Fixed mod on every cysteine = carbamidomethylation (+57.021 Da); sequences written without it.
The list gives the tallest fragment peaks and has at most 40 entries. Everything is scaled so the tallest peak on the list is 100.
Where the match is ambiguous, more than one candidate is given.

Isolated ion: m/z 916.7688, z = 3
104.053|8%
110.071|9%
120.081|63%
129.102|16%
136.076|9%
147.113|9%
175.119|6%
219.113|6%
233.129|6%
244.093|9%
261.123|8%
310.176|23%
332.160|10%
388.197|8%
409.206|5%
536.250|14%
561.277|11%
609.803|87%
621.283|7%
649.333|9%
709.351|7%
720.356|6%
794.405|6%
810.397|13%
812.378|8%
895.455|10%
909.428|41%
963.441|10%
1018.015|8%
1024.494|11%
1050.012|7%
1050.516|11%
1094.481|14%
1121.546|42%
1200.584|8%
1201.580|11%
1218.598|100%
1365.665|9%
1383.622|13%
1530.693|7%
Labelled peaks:
- immonium M, 104.053
- immonium F, 120.081
- y_1-H2O, 129.102
- immonium Y, 136.076
- y_1, 147.113
- int. FA, 219.113
- int. DQ, 244.093
- y_2, 310.176
- int. PPDV, 409.206
- y_10²⁺, 561.277
- y_11²⁺, 609.803
- b_5, 621.283
- y_6, 709.351
- b_6, 720.356
- y_7, 810.397
- b_8, 963.441
- y_9, 1024.494
- b_9, 1094.481
- y_10, 1121.546
- y_11-H2O, 1200.584
- y_11-NH3, 1201.580
- y_11, 1218.598
- y_12, 1365.665
- b_12, 1383.622
- b_13, 1530.693
Top hit: FSKEEVDQMFAAFPPDVTGNLDYK - 0.99
Modifications: none
Chemical formula: C125H182N28O40S
Calculated mass: 2747.2789 Da
From protein: Myosin regulatory light chain 2, ventricular/cardiac muscle isoform (MYL2, P10916)
Protein's organism: Homo sapiens
Precursor neutral mass: 2747.285 Da

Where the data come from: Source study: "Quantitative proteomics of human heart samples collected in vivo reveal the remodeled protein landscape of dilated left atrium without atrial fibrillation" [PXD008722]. Organism(s): Homo sapiens. Conditions of this sample: material: right atrium biopsy; clinical group: mitral valve regurgitation; fraction: 5. Digestion enzyme: trypsin. Instrument: Q Exactive, HCD.